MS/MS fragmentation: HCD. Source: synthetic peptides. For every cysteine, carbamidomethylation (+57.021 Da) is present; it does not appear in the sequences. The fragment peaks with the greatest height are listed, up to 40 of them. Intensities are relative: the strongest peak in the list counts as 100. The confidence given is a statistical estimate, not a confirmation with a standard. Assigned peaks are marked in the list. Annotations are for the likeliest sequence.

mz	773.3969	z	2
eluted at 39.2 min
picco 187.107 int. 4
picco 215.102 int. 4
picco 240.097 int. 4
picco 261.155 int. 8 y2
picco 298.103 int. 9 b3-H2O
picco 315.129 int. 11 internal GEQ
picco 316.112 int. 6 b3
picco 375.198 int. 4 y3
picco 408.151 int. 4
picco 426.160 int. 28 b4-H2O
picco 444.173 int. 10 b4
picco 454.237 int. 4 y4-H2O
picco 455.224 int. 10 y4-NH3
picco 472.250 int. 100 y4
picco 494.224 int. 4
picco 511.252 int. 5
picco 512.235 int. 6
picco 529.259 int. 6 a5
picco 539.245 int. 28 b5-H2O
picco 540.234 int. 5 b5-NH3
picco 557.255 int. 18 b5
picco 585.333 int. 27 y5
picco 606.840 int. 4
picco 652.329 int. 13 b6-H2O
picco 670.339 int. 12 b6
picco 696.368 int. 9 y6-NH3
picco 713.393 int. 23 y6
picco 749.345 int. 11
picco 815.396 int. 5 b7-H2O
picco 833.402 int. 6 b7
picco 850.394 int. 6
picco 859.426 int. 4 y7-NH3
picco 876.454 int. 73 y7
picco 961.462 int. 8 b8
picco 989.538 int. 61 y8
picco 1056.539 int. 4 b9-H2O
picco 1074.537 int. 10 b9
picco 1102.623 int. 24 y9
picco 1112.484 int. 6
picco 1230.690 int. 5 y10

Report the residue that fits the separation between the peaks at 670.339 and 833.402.
Gap: 163.063 | Match: tyrosine (Y) | Residue mass: 163.063

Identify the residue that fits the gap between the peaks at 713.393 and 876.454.
The separation is 163.061, consistent with tyrosine (Y) at residue mass 163.063.

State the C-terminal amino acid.
The residue is lysine (K).

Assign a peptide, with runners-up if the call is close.
EGEQLLYQLPNNK
Assignment confidence: very high, 99%
Other candidates: none

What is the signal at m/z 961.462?
Peak m/z 961.462 -> b8: the first 8 residues (EGEQLLYQ), charge 1+.

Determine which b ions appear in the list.
b3, b4, b5, b6, b7, b8 and b9.